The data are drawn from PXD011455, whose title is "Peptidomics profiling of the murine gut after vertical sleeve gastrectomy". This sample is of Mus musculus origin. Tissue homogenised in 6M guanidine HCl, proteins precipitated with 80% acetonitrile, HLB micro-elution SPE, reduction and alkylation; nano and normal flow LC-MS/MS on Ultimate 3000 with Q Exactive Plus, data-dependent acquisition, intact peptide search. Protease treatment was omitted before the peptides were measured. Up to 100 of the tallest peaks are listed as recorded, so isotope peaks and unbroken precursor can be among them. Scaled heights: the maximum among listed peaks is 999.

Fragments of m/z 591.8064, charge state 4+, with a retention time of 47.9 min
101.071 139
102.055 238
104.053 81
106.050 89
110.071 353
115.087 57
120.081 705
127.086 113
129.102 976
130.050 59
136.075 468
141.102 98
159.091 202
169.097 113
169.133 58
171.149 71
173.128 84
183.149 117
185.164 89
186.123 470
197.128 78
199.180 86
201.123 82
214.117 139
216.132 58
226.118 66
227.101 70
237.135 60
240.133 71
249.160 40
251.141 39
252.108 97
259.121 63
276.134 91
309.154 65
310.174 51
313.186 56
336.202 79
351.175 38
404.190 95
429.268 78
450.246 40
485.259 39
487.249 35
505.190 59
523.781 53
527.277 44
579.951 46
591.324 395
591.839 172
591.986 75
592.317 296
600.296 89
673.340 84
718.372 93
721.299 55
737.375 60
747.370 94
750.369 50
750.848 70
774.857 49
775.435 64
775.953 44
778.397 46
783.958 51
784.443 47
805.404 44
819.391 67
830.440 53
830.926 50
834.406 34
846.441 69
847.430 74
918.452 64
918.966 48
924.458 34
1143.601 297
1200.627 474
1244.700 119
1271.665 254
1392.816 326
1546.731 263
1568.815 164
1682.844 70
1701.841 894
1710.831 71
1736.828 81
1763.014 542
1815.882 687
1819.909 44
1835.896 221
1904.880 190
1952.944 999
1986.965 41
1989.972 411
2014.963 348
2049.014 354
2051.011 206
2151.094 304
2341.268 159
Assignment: NVVVHNPSRPWWERYQPIS
Est. probability: 0.90
Other contenders: none in contention
Modifications: none; Elemental formula: C109H158N32O28; Monoisotopic mass: 2363.1923 Da; Precursor mass error: +1.8 ppm; Intensity explained: 35%; Bonds covered: 7 of 18; Precursor neutral mass: 2363.196 Da
Fragment matches: y1 +S at 106.050 | y13 at 1701.841 | y14 +N at 1815.882 | y15 +H at 1952.944 | y17 +VV at 2151.094 | b2 +NV at 214.117 | b3 +V at 313.186 | b16 at 2049.014 | y2-H2O at 201.123 | a2 at 186.123 | int(VVH) at 336.202 | int(VHN) at 351.175 | int(VVHN) at 450.246 | Q immonium at 101.071 | E immonium at 102.055 | H immonium at 110.071 | Y immonium at 136.075 | W immonium at 159.091